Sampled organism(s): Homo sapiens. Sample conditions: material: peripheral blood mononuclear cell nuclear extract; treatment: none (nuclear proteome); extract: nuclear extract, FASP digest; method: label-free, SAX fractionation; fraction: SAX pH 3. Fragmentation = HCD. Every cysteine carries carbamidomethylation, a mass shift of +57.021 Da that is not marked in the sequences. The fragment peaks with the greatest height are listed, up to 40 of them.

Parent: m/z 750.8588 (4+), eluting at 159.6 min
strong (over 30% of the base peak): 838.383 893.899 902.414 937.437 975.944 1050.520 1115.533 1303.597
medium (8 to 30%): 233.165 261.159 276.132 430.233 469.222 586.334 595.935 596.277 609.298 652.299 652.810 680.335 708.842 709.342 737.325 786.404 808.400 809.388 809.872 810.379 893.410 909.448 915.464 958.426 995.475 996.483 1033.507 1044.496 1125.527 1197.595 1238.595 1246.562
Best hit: SIGDHVAQELFQGSDLGMAEEAERPGEK (0.99)
Modifications: none
Molecular formula: C126H198N36O47S
Theoretical neutral mass: 2999.3931 Da
Precursor error: +4.3 ppm
Matched intensity: 83%
Protein: Sentrin-specific protease 3 (SENP3, Q9H4L4)
Residues: 275-302
Marked peaks: 233.165: LF-CO internal, 261.159: LF internal, 276.132: FQ internal, 430.233: y4, 469.222: b9++, 586.334: y5, 609.298: b6, 652.299: y12++, 680.335: b7, 708.842: y13++, 709.342: y13++ isotope, 786.404: y7, 808.400: b8, 809.872: y15++, 810.379: y15++ isotope, 838.383: y16++, 893.410: y17-H2O++, 893.899: y17-NH3++, 902.414: y17++, 909.448: a9, 915.464: y8, 937.437: b9, 975.944: y18++, 1044.496: y9, 1050.520: b10, 1115.533: y10, 1197.595: b11, 1246.562: y11, 1303.597: y12